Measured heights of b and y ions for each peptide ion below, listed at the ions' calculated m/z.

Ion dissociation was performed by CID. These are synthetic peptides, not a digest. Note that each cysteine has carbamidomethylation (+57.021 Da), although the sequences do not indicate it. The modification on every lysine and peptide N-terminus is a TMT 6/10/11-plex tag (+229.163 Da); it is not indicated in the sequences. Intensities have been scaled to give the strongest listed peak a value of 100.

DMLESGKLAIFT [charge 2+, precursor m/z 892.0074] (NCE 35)
345.1971: 6% b1
476.2376: 6% b2
589.3217: 6% b3
610.3415: 19% b7++
666.8835: 34% b8++
702.4020: 100% b9++
718.3643: 12% b4
719.9125: 3% y11++
758.9441: 69% b10++
805.3963: 4% b5
832.4783: 44% b11++
862.4178: 2% b6
921.5970: 1% y6
978.6185: 4% y7
1065.6505: 9% y8
1194.6931: 5% y9
1219.6757: 2% b7
1307.7772: 3% y10
1332.7598: 1% b8
1403.7969: 1% b9
1438.8177: 4% y11

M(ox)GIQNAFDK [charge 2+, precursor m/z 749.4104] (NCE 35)
376.2757: 100% y1
377.2056: 31% b1
491.3027: 12% y2
547.3112: 8% b3
638.3711: 15% y3
675.3697: 15% b4
709.4082: 42% y4
823.4511: 19% y5
860.4498: 12% b6
951.5097: 8% y6
1007.5182: 8% b7
1064.5938: 4% y7
1121.6152: 19% y8
1122.5452: 81% b8

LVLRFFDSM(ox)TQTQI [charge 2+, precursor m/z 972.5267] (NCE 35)
343.2543: 7% b1
361.2082: 2% y3
442.3227: 7% b2
489.2667: 6% y4
555.4067: 10% b3
560.8395: 16% b7++
590.3144: 5% y5
604.3555: 8% b8++
695.3270: 2% y11++
711.5079: 6% b4
728.3970: 89% b10++
737.3498: 4% y6
751.8690: 6% y12++
792.4263: 20% b11++
801.4033: 14% y13++
824.3818: 13% y7
842.9501: 39% b12++
858.5763: 24% b5
906.9794: 100% b13++
939.4088: 89% y8
1005.6447: 12% b6
1120.6716: 90% b7
1207.7036: 2% b8
1354.7390: 6% b9
1389.6467: 4% y11
1455.7867: 4% b10
1502.7308: 6% y12
1583.8453: 7% b11
1601.7992: 8% y13
1684.8929: 5% b12

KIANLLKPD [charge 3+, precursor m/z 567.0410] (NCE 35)
231.0975: 21% y2
294.6814: 25% y3++
351.2234: 29% y4++
386.2783: 58% b3++
443.2997: 75% b4++
499.8418: 71% b5++
500.3055: 71% y7++
556.3838: 25% b6++
556.8475: 21% y8++
587.4281: 8% b1
588.3555: 25% y3
700.5121: 8% b2
701.4395: 33% y4
735.0128: 79% b7++
771.5493: 100% b3
814.5236: 8% y5
885.5922: 8% b4
928.5665: 12% y6
998.6763: 4% b5
999.6036: 8% y7
1111.7604: 8% b6
1112.6876: 8% y8

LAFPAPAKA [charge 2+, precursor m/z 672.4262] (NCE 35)
343.2543: 18% b1
414.2914: 40% b2
447.3128: 4% y2
518.3500: 1% y3
561.3598: 69% b3
615.4027: 34% y4
627.9023: 19% b8++
658.4125: 2% b4
686.4398: 6% y5
729.4497: 12% b5
783.4926: 100% y6
897.5396: 2% b7
930.5610: 28% y7
1001.5981: 23% y8

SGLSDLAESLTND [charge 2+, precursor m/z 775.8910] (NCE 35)
248.0877: 11% y2
317.2022: 2% b1
349.1354: 32% y3
374.2237: 1% b2
462.2195: 10% y4
487.3078: 9% b3
549.2515: 30% y5
574.3398: 7% b4
678.2941: 29% y6
689.3668: 14% b5
749.3312: 33% y7
802.4508: 43% b6
862.4153: 3% y8
873.4879: 58% b7
977.4422: 3% y9
1002.5305: 100% b8
1064.4742: 4% y10
1089.5625: 33% b9
1202.6466: 65% b10
1234.5797: 3% y12
1303.6943: 31% b11